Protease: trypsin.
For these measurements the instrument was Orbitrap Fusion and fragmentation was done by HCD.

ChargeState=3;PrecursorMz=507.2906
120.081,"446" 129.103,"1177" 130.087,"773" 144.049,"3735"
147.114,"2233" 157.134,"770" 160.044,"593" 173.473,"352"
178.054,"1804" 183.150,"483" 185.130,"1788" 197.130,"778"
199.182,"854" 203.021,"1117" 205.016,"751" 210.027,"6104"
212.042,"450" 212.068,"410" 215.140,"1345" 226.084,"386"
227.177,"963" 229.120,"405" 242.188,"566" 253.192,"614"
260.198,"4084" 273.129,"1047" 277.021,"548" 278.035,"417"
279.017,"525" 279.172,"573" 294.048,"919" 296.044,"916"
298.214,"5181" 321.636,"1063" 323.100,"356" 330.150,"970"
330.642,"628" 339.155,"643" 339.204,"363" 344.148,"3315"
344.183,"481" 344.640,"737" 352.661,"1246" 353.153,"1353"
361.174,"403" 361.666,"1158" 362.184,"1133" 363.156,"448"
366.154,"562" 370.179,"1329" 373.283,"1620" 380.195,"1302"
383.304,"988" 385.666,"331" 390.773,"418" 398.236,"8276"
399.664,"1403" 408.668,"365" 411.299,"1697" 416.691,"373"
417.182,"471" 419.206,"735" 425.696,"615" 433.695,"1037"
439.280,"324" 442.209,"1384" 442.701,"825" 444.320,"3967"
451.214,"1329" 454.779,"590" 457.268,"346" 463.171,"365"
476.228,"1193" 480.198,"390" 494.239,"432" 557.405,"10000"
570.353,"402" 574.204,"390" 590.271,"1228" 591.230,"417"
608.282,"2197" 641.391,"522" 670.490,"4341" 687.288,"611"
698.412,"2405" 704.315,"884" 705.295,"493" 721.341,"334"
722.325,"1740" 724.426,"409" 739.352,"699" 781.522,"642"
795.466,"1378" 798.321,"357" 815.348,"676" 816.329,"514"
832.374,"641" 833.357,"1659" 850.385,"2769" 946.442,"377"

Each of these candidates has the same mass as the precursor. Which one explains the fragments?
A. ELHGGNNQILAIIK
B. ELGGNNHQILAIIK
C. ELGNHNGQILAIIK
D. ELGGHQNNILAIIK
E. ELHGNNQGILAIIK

(A)

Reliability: 99%
What each peak is: y_5 (557.405), internal ILA (298.214), y_6 (670.490), y_2 (260.198), y_4 (444.320), b_8 (850.385), y_1 (147.114), b_6 (608.282), internal LA (185.130), b_7 (722.325), internal ILAI (411.299), b_8-17 (833.357), y_3 (373.283), b_7-17^2 (353.153), a_2 (215.140), b_3 (380.195), b_7-18^2 (352.661), b_6-18 (590.271), b_5-18 (476.228), y_1-18 (129.103), b_7^2 (361.666), b_3-18 (362.184), internal IL (227.177), b_7-18 (704.315), internal IL-28 (199.182), y_1-17 (130.087), internal LA-28 (157.134), b_4-18 (419.206), y_7-17 (781.522), b_8-18 (832.374), b_8^2 (425.696), y_2-18 (242.188), internal HGGN (366.154), b_7-17 (705.295), b_8-17^2 (417.182), b_5 (494.239), b_9-17 (946.442), b_8-18^2 (416.691)